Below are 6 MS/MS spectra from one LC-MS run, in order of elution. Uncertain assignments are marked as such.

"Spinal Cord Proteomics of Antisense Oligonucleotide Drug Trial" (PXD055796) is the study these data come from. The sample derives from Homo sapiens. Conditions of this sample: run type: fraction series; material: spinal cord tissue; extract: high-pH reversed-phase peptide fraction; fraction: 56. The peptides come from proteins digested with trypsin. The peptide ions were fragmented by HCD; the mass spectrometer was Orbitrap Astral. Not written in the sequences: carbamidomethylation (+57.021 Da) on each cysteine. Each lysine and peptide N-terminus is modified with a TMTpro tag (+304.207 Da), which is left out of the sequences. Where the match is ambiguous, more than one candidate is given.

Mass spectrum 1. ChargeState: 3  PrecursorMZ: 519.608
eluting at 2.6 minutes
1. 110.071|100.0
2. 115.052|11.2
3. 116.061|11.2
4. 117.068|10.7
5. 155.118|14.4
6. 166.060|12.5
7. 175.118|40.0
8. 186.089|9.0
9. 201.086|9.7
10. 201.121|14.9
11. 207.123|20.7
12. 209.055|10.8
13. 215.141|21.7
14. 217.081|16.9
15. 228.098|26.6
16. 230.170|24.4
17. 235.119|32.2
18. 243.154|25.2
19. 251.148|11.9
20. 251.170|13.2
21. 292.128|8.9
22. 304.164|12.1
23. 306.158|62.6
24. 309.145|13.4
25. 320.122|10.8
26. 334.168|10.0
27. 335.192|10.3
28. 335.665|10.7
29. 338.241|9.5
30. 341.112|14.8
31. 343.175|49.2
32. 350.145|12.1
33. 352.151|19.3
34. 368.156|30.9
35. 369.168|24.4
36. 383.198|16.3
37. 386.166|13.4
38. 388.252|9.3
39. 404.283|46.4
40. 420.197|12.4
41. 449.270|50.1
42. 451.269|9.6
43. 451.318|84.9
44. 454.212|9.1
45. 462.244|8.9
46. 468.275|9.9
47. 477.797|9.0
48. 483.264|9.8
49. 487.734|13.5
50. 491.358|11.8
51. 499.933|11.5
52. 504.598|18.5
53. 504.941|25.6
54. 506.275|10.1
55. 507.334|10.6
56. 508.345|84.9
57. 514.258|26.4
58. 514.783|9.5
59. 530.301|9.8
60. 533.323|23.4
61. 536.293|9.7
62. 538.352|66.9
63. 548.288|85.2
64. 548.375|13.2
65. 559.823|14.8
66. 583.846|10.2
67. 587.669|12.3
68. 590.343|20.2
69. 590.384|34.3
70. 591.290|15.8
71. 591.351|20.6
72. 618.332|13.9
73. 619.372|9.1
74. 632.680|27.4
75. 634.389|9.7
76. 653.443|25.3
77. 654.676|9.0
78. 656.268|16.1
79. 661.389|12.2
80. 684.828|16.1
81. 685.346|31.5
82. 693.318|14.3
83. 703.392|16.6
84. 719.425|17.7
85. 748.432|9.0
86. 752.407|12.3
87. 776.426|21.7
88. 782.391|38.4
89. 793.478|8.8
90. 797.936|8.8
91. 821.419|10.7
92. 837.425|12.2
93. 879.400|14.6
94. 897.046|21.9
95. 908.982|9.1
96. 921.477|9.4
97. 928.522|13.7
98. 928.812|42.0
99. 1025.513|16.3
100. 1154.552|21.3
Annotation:
* 175.12 = y1
* 306.16 = y2
* 548.29 = y4
* 685.35 = y5
* 343.18 = y5++
* 782.39 = y6
* 404.28 = b1
* 533.32 = b2
* 590.34 = b3
* 661.39 = b4
* 334.17 = y5-H2O++
* 879.40 = y7-NH3
* 420.20 = internal-ANPH
* 462.24 = internal-NPHL
* 110.07 = Imm-H
Leading candidate: VEGANPHLEMR
Confidence in the match: firm
Share of listed intensity explained: 27%; Backbone bonds with an ion: 9 of 10; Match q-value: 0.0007; Organism: Homo sapiens; Residues whose order the peaks leave open: L8-E9

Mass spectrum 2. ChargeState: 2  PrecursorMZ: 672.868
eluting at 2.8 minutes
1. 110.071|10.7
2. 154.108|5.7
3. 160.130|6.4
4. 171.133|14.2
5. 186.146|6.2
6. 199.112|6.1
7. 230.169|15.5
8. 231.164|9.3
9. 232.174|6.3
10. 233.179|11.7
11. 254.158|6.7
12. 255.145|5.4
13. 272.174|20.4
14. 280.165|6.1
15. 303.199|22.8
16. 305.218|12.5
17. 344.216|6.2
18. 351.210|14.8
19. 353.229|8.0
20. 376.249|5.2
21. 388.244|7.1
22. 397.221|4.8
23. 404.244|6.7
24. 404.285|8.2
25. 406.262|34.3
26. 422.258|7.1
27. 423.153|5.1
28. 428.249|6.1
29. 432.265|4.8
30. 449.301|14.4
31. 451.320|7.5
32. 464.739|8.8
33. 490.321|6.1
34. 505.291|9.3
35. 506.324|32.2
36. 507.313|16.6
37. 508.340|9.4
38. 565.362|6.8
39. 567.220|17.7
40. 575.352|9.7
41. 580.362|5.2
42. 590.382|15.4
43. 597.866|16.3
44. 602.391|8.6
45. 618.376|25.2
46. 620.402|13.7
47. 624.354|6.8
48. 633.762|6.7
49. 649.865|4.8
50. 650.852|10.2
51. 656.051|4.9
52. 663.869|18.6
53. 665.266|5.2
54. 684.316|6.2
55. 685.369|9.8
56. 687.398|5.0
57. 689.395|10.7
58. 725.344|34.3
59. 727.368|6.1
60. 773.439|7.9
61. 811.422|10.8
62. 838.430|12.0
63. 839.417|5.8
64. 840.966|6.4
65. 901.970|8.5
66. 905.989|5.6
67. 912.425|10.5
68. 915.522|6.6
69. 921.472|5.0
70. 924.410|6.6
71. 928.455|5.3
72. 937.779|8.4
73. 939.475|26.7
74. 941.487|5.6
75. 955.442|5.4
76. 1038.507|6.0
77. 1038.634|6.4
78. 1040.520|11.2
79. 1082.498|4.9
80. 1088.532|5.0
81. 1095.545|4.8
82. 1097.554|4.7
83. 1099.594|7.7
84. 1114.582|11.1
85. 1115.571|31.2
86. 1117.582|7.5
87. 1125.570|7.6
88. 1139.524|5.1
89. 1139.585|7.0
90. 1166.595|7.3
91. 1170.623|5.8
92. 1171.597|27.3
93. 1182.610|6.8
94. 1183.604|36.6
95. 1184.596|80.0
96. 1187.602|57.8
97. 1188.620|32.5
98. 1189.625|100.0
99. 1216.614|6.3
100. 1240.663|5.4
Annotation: none
Leading candidate: not identified

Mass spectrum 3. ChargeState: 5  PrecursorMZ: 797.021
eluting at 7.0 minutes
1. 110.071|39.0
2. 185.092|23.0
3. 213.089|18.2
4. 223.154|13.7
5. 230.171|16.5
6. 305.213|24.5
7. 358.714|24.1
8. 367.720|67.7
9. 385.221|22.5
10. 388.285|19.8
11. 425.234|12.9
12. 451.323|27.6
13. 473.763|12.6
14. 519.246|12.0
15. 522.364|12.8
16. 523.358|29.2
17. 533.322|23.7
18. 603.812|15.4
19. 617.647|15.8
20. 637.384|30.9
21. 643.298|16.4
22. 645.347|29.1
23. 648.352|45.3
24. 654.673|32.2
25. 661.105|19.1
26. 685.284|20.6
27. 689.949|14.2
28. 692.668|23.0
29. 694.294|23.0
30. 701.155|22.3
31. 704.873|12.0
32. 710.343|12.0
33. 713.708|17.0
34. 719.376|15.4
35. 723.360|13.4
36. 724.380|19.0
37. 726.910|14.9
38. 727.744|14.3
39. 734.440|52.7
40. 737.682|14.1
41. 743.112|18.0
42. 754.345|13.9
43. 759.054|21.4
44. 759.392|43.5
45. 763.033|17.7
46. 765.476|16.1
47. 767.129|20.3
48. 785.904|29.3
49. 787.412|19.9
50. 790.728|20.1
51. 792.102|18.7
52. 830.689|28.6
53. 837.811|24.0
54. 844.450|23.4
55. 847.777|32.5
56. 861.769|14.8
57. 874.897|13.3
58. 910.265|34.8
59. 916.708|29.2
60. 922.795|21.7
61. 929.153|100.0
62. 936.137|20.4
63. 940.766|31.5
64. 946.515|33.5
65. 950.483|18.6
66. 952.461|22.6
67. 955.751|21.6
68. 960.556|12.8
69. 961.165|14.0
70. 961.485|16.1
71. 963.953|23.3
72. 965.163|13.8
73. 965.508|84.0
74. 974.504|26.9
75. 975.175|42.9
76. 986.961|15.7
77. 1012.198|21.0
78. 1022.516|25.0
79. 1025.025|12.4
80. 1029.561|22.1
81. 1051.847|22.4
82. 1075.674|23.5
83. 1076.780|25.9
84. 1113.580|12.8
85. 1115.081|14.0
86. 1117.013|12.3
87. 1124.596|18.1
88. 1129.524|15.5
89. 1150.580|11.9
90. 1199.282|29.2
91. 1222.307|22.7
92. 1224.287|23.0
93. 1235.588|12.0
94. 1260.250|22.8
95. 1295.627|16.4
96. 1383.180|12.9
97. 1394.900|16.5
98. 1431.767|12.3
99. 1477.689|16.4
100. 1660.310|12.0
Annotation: none
Leading candidate: unknown

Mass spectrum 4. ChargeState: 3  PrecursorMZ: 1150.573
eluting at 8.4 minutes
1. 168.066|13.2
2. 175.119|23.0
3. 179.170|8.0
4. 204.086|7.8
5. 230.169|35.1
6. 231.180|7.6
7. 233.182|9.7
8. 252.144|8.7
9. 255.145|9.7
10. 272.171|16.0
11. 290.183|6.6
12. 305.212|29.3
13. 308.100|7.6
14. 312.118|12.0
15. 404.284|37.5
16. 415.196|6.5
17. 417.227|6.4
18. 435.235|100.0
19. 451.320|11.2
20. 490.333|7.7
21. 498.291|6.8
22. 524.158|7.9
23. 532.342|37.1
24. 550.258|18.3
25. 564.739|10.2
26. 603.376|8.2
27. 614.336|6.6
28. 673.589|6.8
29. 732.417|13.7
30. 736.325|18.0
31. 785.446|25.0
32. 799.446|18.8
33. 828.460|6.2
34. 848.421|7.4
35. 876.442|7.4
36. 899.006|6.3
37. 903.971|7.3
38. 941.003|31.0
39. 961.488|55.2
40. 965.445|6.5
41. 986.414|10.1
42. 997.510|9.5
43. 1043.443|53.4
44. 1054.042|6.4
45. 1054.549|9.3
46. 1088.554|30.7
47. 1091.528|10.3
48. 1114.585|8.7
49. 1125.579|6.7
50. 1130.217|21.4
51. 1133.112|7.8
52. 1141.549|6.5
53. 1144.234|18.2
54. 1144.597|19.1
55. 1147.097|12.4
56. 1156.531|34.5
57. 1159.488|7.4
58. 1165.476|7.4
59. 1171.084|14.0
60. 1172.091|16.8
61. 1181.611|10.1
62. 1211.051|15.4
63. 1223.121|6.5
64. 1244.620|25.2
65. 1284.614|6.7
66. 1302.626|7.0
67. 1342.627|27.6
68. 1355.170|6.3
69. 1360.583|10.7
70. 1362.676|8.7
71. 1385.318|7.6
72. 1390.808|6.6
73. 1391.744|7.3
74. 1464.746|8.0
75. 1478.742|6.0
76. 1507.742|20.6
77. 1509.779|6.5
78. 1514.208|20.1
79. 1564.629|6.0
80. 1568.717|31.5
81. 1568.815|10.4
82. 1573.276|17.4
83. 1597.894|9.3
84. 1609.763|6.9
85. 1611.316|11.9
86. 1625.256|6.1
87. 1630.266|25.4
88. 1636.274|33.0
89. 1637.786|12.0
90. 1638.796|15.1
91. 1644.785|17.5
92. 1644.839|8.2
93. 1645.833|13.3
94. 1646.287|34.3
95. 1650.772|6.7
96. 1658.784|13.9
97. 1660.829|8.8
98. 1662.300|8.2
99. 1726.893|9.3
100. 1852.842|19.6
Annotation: none
Leading candidate: no reliable match

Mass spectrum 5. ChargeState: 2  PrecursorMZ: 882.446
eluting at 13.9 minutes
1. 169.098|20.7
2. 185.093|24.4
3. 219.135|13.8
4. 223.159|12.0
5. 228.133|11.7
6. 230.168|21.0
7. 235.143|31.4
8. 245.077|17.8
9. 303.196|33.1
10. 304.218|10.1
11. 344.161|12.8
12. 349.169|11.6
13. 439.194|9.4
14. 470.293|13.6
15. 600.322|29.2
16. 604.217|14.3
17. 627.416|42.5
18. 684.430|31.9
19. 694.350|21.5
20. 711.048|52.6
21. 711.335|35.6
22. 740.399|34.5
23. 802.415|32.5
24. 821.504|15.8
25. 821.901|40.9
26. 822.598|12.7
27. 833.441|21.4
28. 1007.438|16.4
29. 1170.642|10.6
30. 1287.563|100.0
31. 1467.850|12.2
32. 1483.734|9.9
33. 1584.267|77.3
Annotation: none
Leading candidate: no peptide assigned

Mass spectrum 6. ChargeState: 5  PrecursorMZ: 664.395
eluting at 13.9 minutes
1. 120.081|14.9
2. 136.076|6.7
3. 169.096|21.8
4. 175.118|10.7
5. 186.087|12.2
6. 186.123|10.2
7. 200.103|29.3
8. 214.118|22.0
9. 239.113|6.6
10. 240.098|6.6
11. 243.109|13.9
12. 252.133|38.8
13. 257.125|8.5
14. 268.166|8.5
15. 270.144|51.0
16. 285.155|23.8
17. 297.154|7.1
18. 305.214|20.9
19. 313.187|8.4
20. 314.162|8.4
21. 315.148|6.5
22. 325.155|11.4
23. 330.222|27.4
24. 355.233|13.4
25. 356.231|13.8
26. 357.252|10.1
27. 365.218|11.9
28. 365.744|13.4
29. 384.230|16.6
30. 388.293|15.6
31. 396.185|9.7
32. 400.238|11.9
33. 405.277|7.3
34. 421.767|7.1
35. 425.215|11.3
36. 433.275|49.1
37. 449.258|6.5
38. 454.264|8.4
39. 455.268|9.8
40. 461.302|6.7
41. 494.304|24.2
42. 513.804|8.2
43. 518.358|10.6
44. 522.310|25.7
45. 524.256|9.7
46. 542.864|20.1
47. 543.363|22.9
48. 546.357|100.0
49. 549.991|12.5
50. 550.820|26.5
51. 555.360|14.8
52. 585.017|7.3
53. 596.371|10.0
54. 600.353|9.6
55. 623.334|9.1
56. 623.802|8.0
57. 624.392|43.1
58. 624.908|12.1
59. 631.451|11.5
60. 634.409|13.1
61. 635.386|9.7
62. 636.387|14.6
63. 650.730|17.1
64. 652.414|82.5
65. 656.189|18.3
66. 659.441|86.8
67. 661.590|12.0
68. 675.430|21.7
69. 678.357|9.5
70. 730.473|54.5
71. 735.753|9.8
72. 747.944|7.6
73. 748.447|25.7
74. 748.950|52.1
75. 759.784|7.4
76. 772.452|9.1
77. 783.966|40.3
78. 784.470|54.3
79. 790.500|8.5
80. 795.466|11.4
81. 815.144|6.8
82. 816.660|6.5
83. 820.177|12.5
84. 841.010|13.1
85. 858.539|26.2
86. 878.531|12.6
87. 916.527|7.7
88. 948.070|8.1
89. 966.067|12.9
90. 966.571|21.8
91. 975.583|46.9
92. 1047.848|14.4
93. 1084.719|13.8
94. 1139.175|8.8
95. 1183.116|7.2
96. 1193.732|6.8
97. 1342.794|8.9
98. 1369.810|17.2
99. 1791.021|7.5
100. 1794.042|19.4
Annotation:
* 175.12 = y1
* 555.36 = y5
* 652.41 = y6
* 1084.72 = y7
* 542.86 = y7++
* 624.39 = y8++
* 748.45 = y10++
* 783.97 = y11++
* 433.28 = b1
* 546.36 = b2
* 659.44 = b3
* 730.47 = b4
* 858.54 = b5
* 1369.81 = b11
* 635.39 = y6-NH3
* 966.07 = y15-H2O++
* 966.57 = y15-NH3++
* 405.28 = a1
* 518.36 = a2
* 631.45 = a3
* 214.12 = internal-GGV
* 243.11 = internal-QGG
* 252.13 = internal-PPG
* 268.17 = internal-AVP
* 270.14 = internal-PAT
* 285.16 = internal-GGVA
* 313.19 = internal-LAQ
* 365.22 = internal-PPGL
* 454.26 = internal-PATLA
* 120.08 = Imm-F
* 136.08 = Imm-Y
* 305.21 = tag ion
* 543.36 = y7++ M+1
* 784.47 = y11++ M+1
Leading candidate: QLLAQQGGVAVPATLAFTYKPPGLLR
Confidence in the match: firm
Share of listed intensity explained: 53%; Backbone bonds with an ion: 13 of 25; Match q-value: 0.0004; Organism: Homo sapiens; Residues whose order the peaks leave open: Q6-V11, P12-L15, F17-T18, P22-L25